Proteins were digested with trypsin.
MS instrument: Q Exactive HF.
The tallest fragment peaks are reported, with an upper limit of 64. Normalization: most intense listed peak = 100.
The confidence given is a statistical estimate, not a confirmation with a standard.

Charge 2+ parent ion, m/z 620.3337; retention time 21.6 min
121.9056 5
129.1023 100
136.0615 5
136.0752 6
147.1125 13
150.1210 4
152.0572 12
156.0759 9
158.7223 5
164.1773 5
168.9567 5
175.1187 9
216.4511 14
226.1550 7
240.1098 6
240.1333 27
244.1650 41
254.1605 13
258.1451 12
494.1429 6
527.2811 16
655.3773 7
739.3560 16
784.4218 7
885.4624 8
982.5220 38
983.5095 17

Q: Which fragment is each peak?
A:
y1-H2O 129.1023
y1 147.1125
y2-H2O 226.1550
b2-H2O 240.1333
y2 244.1650
b2 258.1451
y5 527.2811
y6 655.3773
y7 784.4218
y8 885.4624
y9 982.5220

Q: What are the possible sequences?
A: {"KEPTEKGPEPK": "high"}

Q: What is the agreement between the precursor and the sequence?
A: Theoretical m/z = 620.3326, thus error = +1.8 ppm.